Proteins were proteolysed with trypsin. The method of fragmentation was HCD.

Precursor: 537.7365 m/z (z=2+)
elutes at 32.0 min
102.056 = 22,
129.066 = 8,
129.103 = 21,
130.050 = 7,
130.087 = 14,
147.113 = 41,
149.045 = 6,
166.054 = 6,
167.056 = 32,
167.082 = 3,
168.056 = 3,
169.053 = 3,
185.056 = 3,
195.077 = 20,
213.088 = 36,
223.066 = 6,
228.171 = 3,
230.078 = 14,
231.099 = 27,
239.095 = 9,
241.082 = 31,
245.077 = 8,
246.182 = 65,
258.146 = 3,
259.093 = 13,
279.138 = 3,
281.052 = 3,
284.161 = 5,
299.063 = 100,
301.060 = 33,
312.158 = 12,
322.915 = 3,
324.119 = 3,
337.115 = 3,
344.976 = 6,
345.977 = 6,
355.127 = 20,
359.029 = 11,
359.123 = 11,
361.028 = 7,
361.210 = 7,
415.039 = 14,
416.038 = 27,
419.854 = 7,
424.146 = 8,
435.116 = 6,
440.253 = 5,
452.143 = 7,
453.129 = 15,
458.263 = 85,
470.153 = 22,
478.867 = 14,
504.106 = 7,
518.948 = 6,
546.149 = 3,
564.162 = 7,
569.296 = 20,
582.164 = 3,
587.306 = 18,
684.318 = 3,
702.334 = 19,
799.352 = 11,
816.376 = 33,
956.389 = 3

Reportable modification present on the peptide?
No.

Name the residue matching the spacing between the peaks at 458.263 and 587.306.
A difference of 129.043 is observed; it matches glutamate (E), residue mass 129.043.

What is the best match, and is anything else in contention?
EENDEPDVK 99%

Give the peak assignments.
102.056: a1, 129.103: y1-H2O, 130.087: y1-NH3, 147.113: y1, 213.088: internal-PD, 228.171: y2-H2O, 230.078: internal-ND, 231.099: a2, 241.082: b2-H2O, 245.077: internal-DE, 246.182: y2, 259.093: b2, 312.158: internal-PDV, 355.127: b3-H2O, 359.123: internal-END, 361.210: y3, 440.253: y4-H2O, 458.263: y4, 470.153: b4-H2O, 569.296: y5-H2O, 587.306: y5, 684.318: y6-H2O, 702.334: y6, 799.352: y7-NH3, 816.376: y7